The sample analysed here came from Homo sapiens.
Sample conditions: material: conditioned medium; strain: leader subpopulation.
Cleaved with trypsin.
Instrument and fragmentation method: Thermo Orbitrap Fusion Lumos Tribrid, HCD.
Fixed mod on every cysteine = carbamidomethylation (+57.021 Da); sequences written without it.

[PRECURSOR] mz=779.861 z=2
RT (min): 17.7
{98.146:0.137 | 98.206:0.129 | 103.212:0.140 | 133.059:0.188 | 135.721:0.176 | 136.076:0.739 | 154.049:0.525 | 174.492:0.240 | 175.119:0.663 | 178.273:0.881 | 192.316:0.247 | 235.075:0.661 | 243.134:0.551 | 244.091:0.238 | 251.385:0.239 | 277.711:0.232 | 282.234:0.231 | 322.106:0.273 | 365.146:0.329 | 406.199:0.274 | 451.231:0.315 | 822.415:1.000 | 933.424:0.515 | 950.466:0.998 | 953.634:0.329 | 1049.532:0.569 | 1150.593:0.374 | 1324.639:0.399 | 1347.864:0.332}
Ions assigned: y1 at 175.119, y3 at 451.231, y7 at 822.415, y8 at 950.466, y9 at 1049.532, y10 at 1150.593, y12 at 1324.639, b2 at 235.075, b3 at 322.106, y8-NH3 at 933.424
Proposed peptide: SM(+15.99)SSTVQGSNIFER [high]
PTMs: oxidation on M2 | Elemental formula: C63H103N19O25S | Matched intensity: 48% | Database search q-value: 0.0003 | Protein's organism: Homo sapiens | Specificity: one end was not made by the enzyme | Order not fixed by the main ion series: S1-M2, G8-I11, F12-E13